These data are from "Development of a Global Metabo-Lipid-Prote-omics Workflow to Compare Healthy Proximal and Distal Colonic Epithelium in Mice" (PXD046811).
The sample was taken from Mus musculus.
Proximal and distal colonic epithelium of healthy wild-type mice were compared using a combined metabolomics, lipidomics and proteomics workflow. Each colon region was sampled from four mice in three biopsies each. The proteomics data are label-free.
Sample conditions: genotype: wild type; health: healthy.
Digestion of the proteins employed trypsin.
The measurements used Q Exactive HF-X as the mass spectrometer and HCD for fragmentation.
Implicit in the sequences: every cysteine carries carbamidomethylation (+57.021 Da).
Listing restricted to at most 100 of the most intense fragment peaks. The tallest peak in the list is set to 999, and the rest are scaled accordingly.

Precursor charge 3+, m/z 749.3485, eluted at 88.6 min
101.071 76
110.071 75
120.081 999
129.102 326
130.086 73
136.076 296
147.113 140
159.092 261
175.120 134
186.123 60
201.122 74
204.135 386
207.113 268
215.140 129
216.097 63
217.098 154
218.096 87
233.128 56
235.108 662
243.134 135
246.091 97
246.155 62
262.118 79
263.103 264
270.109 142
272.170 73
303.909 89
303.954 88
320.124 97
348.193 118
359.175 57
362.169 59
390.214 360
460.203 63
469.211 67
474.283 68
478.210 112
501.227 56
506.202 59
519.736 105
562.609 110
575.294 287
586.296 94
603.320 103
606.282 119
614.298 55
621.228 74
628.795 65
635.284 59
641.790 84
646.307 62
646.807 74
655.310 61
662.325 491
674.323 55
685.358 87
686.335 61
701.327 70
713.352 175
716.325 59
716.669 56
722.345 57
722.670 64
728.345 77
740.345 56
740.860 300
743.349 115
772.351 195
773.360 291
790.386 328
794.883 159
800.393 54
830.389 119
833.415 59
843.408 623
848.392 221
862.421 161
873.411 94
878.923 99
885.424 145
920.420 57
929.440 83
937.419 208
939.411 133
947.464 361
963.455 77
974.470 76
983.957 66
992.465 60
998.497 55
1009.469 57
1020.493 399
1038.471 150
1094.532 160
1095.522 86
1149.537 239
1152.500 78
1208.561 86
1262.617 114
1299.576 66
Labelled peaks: y1+ +K = 147.11 | y2+ +G = 204.14 | y3+ +W = 390.21 | y5+ +GQ = 575.29 | y6+ +S = 662.33 | y7+ +Q = 790.39 | y8+ +M(+15.99) = 937.42 | y8++ = 469.21 | y9+ +T = 1038.47 | y9++ = 519.74 | y10+ +N = 1152.50 | y11+ +F = 1299.58 | y17++ = 992.47 | b2+ +FD = 263.10 | b3+ +G = 320.12 | b4+ +W = 506.20 | b5+ +D = 621.23 | b7+ +KV = 848.39 | b8+ +V = 947.46 | b9+ +F = 1094.53 | b10+ +N = 1208.56 | b11++ +T = 655.31 | y1-H2O+ = 129.10 | y1-NH3+ = 130.09 | y2-H2O+ = 186.12 | y7-NH3+ = 773.36 | y8-H2O++ = 460.20 | y9-CH4SO+ = 974.47 | y11-NH3++ = 641.79 | y13-H2O++ = 740.35 | y13-NH3++ = 740.86 | y15-NH3++ = 862.42 | y17-NH3++ = 983.96 | b7-H2O+ = 830.39 | b8-H2O+ = 929.44 | b11-H2O++ = 646.31 | b11-NH3++ = 646.81 | a2+ = 235.11 | a4+ = 478.21 | precursor-H2O+++ = 743.35 | int NT = 216.10 | int FN = 262.12 | Q immonium = 101.07 | F immonium = 120.08 | W immonium = 159.09
Match: FDGWDKVVFNTM(+15.99)QSGQWGK (almost certain, 99%)
Chemical formula: C102H144N26O30S
Calculated monoisotopic mass: 2245.0262 Da
Share of listed intensity explained: 57%
Backbone bonds with an ion: 15 of 18
Source protein: Galectin-4 (Lgals4, Q8K419)
Location: 68-86
Protein's organism: Mus musculus
Order not shown by the fragments: F1-D2, K6-V7, G15-Q16